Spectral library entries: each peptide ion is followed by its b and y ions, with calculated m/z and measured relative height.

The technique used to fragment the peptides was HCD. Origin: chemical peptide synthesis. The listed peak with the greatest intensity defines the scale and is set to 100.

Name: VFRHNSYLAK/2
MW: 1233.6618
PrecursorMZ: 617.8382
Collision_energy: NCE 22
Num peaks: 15
147.113 31 y(1)
218.150 47 y(2)
331.234 16 y(3)
403.245 9 b(3)
452.725 20 b(7)(2+)
494.297 8 y(4)
509.267 41 b(8)(2+)
544.785 100 b(9)(2+)
581.329 6 y(5)
741.379 6 b(6)
832.431 11 y(7)
904.442 14 b(7)
988.532 6 y(8)
1017.526 52 b(8)
1088.564 35 b(9)

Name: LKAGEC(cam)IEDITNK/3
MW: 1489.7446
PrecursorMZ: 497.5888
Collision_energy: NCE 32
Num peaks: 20
147.113 14 y(1)
238.147 2 y(4)(2+)
242.186 17 b(2)
261.156 36 y(2)
313.223 3 b(3)
330.163 22 b(6)(2+)
362.203 59 y(3)
370.245 2 b(4)
475.287 34 y(4)
496.740 3 y(8)(2+)
499.287 17 b(5)
590.314 75 y(5)
659.318 71 b(6)
689.338 11 y(12)(2+)
719.357 100 y(6)
772.402 17 b(7)
832.441 19 y(7)
901.445 2 b(8)
992.472 4 y(8)
1016.472 10 b(9)

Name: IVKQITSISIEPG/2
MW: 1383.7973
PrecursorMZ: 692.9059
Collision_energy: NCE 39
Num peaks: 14
173.092 100 y(2)
213.160 4 b(2)
302.135 1 y(3)
341.255 2 b(3)
385.742 1 b(7)(2+)
469.313 10 b(4)
485.800 1 b(9)(2+)
582.397 3 b(5)
636.364 1 y(12)(2+)
683.445 2 b(6)
770.477 3 b(7)
883.561 1 b(8)
970.593 1 b(9)
1212.720 1 b(11)